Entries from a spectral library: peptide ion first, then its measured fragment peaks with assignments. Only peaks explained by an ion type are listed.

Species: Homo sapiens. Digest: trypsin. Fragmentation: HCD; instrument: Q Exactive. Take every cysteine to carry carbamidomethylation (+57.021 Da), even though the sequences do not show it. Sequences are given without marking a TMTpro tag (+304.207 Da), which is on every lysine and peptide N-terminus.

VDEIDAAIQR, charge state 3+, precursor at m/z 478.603
'101.0713','6' imm. Q
'102.0553','17' imm. E
'112.0872','4' imm. R-17
'158.0923','7' y1-17
'159.0764','17' internal-DA-28
'175.1189','40' y1
'187.0713','21' internal-DA
'229.1183','8' internal-ID
'242.1498','6' internal-IQ
'245.0767','6' internal-DE
'258.1084','20' internal-DAA
'286.1508','25' y2-17
'303.1772','20' y2
'305.2140','16' cleaved tag
'371.1921','4' internal-IDAA
'376.2878','13' a1
'399.2346','6' y3-17
'404.2826','30' b1
'416.2614','29' y3
'487.2985','40' y4
'519.3096','85' b2
'558.3355','50' y5
'620.3571','29' a3
'648.3520','100' b3
'655.3518','5' y6-18
'673.3624','58' y6
'876.4632','10' b5
Conf.: confident

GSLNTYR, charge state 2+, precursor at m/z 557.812
'112.0872','14' imm. R-17
'136.0756','58' imm. Y
'157.1081','6' y1-18
'158.0923','32' y1-17
'175.1188','100' y1
'305.2137','10' cleaved tag
'321.1550','20' y2-17
'338.1819','20' y2
'362.2358','9' b1
'439.2302','11' y3
'449.2676','31' b2
'534.3564','7' a3
'536.2463','22' y4-17
'562.3512','32' b3
'648.3981','7' a4
'666.3547','6' y5
'676.3940','38' b4
'749.4452','8' a5
'777.4414','15' b5
Conf.: confident

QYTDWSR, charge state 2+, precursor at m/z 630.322
'112.0872','18' imm. R-17
'136.0756','60' imm. Y
'158.0923','23' y1-17
'159.0915','34' imm. W
'175.1188','92' y1
'245.1244','21' y2-17
'262.1508','15' y2
'305.2140','30' cleaved tag
'433.2728','17' b1
'448.2302','100' y3
'812.4108','23' b4
Conf.: probable

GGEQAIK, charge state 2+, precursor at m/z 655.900
'101.0713','18' imm. Q
'305.2140','54' cleaved tag
'362.2356','15' b1
'451.3197','100' y1
'548.3005','24' b3
'564.4037','24' y2
'635.4404','20' y3
'676.3578','41' b4
'719.3992','14' a5
'747.3951','64' b5
'860.4805','31' b6
Conf.: confident

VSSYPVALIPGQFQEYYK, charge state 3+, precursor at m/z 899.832
'101.0715','7' imm. Q
'120.0811','7' imm. F
'136.0759','19' imm. Y
'169.1338','15' internal-PV-28
'197.1287','12' internal-PV
'268.1658','16' internal-PVA
'276.1346','5' internal-QF
'283.1404','28' internal-PGQ
'305.2145','7' cleaved tag
'376.2884','5' a1
'404.2832','16' b1
'430.2090','6' internal-PGQF
'451.3205','25' y1
'491.3181','7' b2
'560.3375','12' b3-18
'578.3474','25' b3
'614.3839','21' y2
'713.4162','14' a4
'723.4010','15' b4-18
'741.4109','100' b4
'777.4474','17' y3
'906.4905','11' y4
'937.5317','14' b6
'1008.5698','28' b7
'1034.5476','5' y5
'1121.6542','13' b8
'1463.7520','11' y9
Conf.: confident